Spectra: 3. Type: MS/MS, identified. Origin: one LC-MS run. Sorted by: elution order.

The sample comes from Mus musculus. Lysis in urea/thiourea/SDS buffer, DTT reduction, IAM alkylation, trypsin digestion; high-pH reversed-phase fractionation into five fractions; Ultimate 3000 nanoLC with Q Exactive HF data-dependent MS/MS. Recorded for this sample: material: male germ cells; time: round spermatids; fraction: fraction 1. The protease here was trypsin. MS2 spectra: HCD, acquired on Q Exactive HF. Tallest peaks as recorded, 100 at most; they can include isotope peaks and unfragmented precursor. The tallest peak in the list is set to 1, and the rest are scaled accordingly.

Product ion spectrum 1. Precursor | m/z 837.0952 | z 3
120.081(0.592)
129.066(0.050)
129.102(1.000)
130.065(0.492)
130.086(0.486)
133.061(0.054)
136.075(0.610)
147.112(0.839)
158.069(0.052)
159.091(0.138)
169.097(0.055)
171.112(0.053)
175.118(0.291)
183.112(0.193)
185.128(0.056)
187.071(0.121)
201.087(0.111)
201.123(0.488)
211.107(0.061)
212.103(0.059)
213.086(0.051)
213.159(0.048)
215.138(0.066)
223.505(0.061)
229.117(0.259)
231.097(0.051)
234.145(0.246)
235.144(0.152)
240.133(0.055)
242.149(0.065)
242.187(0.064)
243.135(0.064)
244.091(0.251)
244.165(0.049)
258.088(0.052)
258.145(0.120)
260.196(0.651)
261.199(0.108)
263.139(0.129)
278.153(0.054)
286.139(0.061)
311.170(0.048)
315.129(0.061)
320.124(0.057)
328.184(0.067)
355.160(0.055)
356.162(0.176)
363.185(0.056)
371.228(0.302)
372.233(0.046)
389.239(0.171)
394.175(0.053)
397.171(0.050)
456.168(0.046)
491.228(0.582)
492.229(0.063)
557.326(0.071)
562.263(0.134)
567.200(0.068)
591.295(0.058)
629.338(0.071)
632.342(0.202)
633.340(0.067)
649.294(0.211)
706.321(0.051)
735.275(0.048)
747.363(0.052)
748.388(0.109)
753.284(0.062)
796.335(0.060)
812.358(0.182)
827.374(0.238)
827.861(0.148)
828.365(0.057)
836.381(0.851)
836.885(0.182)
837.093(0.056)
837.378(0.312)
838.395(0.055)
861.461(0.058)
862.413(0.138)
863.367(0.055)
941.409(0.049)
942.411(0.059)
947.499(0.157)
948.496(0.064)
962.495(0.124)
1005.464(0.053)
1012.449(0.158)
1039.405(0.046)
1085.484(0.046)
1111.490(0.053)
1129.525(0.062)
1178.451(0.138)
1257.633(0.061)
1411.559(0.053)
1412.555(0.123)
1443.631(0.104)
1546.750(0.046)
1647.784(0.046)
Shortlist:
  KEDLVYLTSDSPNVLKDLDESK as its M+1 isotope - near certain, 99%
Fragment ions: y1-H2O (129.10); y1-NH3 (130.09); Y immonium (136.08); y1 (147.11); y4-NH3(2+) (231.10); y2 (234.15); b2-H2O (240.13); b2 (258.15); internal-PNV (311.17); internal-DLV (328.18); b3-H2O (355.16); y3 (363.19); y5 (591.30); y11(2+) (629.34); y6 (706.32); b6 (748.39); b7 (861.46); y8 (947.50); y8 13C (948.50); y17(2+) (962.50); y14 (1546.75); y15 (1647.78)

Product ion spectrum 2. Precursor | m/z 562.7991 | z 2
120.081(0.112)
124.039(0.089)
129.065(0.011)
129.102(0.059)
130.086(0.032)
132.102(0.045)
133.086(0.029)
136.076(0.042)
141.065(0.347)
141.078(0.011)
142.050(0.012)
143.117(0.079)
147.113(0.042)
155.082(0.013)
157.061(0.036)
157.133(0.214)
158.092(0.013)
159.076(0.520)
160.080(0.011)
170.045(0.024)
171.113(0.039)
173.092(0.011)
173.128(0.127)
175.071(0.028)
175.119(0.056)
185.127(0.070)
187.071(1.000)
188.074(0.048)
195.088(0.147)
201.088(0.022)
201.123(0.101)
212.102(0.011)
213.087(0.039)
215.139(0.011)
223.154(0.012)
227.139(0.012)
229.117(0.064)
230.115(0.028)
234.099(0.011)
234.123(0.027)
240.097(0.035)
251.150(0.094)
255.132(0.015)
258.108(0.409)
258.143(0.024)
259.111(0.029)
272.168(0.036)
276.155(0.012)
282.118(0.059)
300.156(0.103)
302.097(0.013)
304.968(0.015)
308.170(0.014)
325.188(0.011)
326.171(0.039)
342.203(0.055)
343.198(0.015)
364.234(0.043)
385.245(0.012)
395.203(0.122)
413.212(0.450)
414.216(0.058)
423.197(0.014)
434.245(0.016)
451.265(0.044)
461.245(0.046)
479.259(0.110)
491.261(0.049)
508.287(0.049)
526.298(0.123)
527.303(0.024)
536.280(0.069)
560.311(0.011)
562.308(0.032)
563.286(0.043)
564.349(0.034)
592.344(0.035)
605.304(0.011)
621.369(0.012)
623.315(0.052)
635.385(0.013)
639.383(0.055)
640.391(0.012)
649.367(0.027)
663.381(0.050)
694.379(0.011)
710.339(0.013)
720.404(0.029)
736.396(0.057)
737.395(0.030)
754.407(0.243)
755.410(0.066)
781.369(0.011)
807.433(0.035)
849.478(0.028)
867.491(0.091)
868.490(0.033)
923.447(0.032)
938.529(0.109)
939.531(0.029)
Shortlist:
  GEALDLLHGSL - near certain, 99%
Fragment ions: y1 (132.10); internal-AL-CO (157.13); a2 (159.08); a2 13C (160.08); internal-EA-CO (173.09); internal-AL (185.13); b2 (187.07); b2 13C (188.07); internal-HG (195.09); internal-EA (201.09); y2-H2O (201.12); internal-LH-CO (223.15); internal-LD (229.12); a3 (230.12); b3-H2O (240.10); internal-LH (251.15); b3 (258.11); y3-H2O (258.14); b3 13C (259.11); y3 (276.16); internal-HGS (282.12); internal-ALD (300.16); internal-LHG (308.17); internal-LDL (342.20); internal-LLH (364.23); y4-H2O (395.20); y4 (413.21); y4 13C (414.22); y8(2+) (434.25); internal-DLLH (479.26); y5-H2O (508.29); y5 (526.30); y5 13C (527.30); y6-H2O (621.37); y6 (639.38); y6 13C (640.39); b7-H2O (694.38); y7-H2O (736.40); y7-H2O 13C (737.40); y7 (754.41); y7 13C (755.41); y8-H2O (849.48); y8 (867.49); y8 13C (868.49); y9 (938.53); y9 13C (939.53)

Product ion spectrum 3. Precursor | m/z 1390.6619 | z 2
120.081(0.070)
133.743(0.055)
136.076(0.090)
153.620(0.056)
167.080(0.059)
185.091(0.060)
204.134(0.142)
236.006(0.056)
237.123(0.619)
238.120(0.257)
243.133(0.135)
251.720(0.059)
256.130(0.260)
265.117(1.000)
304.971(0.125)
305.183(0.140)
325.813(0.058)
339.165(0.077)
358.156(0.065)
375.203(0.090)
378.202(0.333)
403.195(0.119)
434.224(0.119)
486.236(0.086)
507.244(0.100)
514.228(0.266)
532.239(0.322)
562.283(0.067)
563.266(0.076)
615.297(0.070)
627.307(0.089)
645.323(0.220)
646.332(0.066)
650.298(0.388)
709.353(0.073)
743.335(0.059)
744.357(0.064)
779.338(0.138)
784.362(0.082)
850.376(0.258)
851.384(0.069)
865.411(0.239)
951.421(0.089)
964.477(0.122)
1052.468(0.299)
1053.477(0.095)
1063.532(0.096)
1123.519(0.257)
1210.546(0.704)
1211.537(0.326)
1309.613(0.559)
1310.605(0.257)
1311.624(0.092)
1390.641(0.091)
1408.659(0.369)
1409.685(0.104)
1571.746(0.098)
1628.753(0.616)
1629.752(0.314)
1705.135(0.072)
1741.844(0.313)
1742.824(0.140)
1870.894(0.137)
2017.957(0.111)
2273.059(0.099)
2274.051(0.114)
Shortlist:
  TYLEPSAFELGYVVSATTAESEETGK as its M+1 isotope - near certain, 99%
Fragment ions: F immonium (120.08); Y immonium (136.08); internal-PS-H2O (167.08); internal-PS (185.09); y2 (204.13); a2 (237.12); internal-PSA-H2O (238.12); internal-LE (243.13); internal-PSA (256.13); b2 (265.12); y3 (305.18); b3 (378.20); internal-PSAF (403.20); y4 (434.22); b4 (507.24); internal-PSAFE (532.24); y5 (563.27); internal-PSAFEL (645.32); internal-PSAFEL 13C (646.33); y6 (650.30); b7-H2O (744.36); y7 (779.34); y8 (850.38); y8 13C (851.38); y9 (951.42); y10 (1052.47); y10 13C (1053.48); y11 (1123.52); y12 (1210.55); y13 (1309.61); y13 13C (1310.61); y14 (1408.66); y15 (1571.75); y16 (1628.75); y16 13C (1629.75); y17 (1741.84); y18 (1870.89); y19 (2017.96); y22 (2273.06); y22 13C (2274.05)